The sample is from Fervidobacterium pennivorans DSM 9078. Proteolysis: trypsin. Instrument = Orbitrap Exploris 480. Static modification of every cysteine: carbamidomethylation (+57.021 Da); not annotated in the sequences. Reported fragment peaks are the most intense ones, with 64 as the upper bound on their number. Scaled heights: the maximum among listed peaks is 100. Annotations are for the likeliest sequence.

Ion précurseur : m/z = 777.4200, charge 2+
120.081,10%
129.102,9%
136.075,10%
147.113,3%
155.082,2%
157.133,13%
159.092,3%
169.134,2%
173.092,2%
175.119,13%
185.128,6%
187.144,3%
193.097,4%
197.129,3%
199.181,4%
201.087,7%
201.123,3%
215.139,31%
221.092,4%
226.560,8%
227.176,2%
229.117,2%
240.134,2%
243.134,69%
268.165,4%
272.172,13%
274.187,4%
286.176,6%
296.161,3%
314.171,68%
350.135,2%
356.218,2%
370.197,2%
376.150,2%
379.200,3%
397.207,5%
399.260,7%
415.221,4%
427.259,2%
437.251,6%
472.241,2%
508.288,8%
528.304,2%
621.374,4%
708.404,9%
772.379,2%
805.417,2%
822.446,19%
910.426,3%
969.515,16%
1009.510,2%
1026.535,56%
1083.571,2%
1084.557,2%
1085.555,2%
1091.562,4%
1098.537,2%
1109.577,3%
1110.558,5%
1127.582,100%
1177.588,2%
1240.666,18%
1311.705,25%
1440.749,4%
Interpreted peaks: 120.081 -> F immonium | 136.075 -> Y immonium | 157.133 -> internal AI-CO | 173.092 -> internal EA-CO | 175.119 -> y1 | 185.128 -> internal AI | 201.087 -> internal EA | 201.123 -> internal SL | 215.139 -> a2 | 243.134 -> b2 | 274.187 -> y2 | 286.176 -> a3 | 296.161 -> b3-H2O | 314.171 -> b3 | 399.260 -> a4 | 415.221 -> internal EAIT | 427.259 -> b4 | 437.251 -> y3 | 508.288 -> y4 | 528.304 -> b5 | 621.374 -> y5 | 708.404 -> y6 | 805.417 -> y7-NH3 | 822.446 -> y7 | 969.515 -> y8 | 1009.510 -> y9-NH3 | 1026.535 -> y9 | 1109.577 -> y10-H2O | 1110.558 -> y10-NH3 | 1127.582 -> y10 | 1240.666 -> y11 | 1311.705 -> y12 | 1440.749 -> y13
Interpretation: IEAITGFNSLAYVR
Est. probability: 0.99
PTMs: none | Chemical formula: C71H112N18O21 | Theoretical neutral mass: 1552.8249 Da | Precursor error: +0.3 ppm | Matched intensity: 83% | Backbone bonds with an ion: 13 of 13 | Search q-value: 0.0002 | Neutral mass: 1552.825 Da | Residues whose order the peaks leave open: none